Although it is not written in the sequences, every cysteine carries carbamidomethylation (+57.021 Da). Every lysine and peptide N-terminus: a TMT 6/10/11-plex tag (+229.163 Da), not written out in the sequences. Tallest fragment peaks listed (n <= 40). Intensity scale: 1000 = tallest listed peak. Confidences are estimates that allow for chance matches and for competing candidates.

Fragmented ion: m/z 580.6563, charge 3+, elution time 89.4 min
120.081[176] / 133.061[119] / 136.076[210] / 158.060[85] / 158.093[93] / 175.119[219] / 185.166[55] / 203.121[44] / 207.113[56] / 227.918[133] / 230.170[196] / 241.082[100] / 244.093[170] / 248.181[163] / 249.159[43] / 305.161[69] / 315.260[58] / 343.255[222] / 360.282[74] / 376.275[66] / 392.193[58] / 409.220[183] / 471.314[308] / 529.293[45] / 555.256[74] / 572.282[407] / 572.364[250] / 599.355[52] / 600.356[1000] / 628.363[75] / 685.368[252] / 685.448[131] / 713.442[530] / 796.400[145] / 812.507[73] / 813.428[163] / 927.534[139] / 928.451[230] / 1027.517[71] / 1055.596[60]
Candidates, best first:
1) LQELVDQLYSFR | very strong
Modified residues: only the fixed ones; Calculated monoisotopic mass: 1738.9457 Da; Matched intensity: 83%; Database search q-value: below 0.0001; From protein: Tetratricopeptide repeat protein 5 (TTC5, Q8N0Z6); Position in protein: 16-27; Protein's organism: Homo sapiens; Order not fixed by the main ion series: S10-F11
Peak labels:
y1	175.119
y3	409.220
y4	572.282
y5	685.368
y6	813.428
y7	928.451
y8	1027.517
b1	343.255
b2	471.314
b3	600.356
b4	713.442
b5	812.507
b6	927.534
b7	1055.596
y1-NH3	158.093
y2-NH3	305.161
y3-NH3	392.193
y4-NH3	555.256
y6-NH3	796.400
a1	315.260
a3	572.364
a4	685.448
internal-DQ	244.093
imm(F)	120.081
imm(Y)	136.076
intact tag	230.170

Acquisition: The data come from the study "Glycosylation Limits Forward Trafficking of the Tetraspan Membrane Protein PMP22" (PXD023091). The biological source of the sample is Homo sapiens. The sample: strain: HEK293; material: cell lysate; treatment: anti-myc co-immunoprecipitation (PMP22 bait); extract: anti-myc immunoprecipitate; method: TMT 6-plex, MudPIT LC-MS/MS. Protein cleavage by trypsin. Fragmentation technique: HCD.